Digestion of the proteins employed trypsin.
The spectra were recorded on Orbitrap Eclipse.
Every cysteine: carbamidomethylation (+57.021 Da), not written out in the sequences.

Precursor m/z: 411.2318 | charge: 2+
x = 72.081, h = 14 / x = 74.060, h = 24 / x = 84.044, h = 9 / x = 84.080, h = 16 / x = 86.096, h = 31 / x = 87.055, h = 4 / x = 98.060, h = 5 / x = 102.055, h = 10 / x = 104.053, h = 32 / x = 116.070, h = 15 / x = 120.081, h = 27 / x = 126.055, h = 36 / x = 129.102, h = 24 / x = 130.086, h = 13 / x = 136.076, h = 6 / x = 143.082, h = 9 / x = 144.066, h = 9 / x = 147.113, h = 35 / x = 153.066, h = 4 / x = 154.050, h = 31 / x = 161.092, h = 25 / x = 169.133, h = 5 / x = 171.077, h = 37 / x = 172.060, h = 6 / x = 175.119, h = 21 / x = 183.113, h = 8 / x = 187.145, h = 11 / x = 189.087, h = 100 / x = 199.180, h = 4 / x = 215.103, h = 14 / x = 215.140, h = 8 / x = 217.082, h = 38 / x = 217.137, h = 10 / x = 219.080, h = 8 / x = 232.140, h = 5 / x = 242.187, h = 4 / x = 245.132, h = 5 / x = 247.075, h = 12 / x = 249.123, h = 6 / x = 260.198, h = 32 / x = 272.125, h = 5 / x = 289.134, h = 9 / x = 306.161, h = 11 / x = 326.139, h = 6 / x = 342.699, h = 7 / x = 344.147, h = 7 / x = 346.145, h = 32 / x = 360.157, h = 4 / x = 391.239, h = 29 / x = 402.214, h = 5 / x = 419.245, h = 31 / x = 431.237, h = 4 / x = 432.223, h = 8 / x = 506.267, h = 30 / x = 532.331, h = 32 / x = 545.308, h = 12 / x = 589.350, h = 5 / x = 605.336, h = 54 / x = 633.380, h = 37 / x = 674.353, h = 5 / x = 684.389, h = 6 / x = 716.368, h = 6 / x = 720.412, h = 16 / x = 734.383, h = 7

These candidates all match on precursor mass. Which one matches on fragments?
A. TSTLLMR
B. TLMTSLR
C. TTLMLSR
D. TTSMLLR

A fits best.

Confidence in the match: 99%
Annotation: y(1) = 175.12, y(2) = 306.16, y(3) = 419.25, y(4) = 532.33, y(5) = 633.38, y(6) = 720.41, b(2) = 189.09, y(2)-NH3 = 289.13, b(2)-H2O = 171.08, b(3)-H2O = 272.13, a(1) = 74.06, a(2) = 161.09, immonium L/I = 86.10, immonium M = 104.05